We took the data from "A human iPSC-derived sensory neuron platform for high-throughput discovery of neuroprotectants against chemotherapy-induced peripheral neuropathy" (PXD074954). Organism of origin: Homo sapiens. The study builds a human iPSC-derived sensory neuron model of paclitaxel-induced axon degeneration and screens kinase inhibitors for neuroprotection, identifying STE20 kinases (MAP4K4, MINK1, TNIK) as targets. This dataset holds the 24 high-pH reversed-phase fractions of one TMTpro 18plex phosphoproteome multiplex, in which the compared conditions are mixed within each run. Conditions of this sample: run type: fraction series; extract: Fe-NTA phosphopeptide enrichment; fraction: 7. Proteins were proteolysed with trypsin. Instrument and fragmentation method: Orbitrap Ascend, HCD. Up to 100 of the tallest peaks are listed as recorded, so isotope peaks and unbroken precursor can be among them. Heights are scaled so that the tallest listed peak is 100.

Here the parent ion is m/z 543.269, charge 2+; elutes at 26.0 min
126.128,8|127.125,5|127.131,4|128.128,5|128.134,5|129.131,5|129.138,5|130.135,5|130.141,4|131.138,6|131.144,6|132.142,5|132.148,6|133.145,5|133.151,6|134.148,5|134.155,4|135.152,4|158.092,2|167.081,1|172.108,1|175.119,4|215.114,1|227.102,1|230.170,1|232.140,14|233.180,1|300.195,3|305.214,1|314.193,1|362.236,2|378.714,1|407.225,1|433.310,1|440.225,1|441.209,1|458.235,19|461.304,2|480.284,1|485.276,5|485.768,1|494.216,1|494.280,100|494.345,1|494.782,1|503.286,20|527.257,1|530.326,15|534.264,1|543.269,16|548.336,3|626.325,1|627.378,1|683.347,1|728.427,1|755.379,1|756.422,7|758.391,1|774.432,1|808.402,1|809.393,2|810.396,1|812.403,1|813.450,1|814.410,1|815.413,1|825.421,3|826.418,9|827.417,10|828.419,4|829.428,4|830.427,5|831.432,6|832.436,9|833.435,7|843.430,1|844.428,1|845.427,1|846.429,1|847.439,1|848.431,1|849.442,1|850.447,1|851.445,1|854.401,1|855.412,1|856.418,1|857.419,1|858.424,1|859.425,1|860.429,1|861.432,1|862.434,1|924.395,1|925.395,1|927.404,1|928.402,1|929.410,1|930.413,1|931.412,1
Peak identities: 175.119 is y1 | 232.140 is y2 | 458.235 is y4 | 362.236 is b1 | 461.304 is b2 | 854.401 is b5 | 158.092 is y1-NH3 | 215.114 is y2-NH3 | 440.225 is y4-H2O | 441.209 is y4-NH3 | 527.257 is y5-H3PO4 | 626.325 is y6-H3PO4 | 530.326 is b3-H3PO4 | 627.378 is b4-H3PO4 | 756.422 is b5-H3PO4 | 433.310 is a2 | 494.280 is prec-H3PO4^2 | 534.264 is prec-H2O^2 | 543.269 is prec^2 | 227.102 is internal-PE | 305.214 is intact tag | 126.128 is tag reporter | 127.125 is tag reporter | 127.131 is tag reporter | 128.128 is tag reporter | 128.134 is tag reporter | 129.131 is tag reporter | 129.138 is tag reporter | 130.135 is tag reporter | 130.141 is tag reporter | 131.138 is tag reporter | 131.144 is tag reporter | 132.142 is tag reporter | 132.148 is tag reporter | 133.145 is tag reporter | 133.151 is tag reporter | 134.148 is tag reporter | 134.155 is tag reporter | 135.152 is tag reporter | 494.782 is prec-H3PO4^2 isotope | 855.412 is b5 isotope | 856.418 is b5 2nd isotope | 857.419 is b5 3rd isotope
Sequence: (+304.21)-GVS(+79.97)PEGR (near certain)
Chemical formula: C36[13C]7H74N11[15N]2O17P
Calculated monoisotopic mass: 1084.5239 Da
Intensity explained: 70%
Cleavages seen: 5 of 6
Measured neutral mass: 1084.523 Da
Stretches of unproven order: P4-E5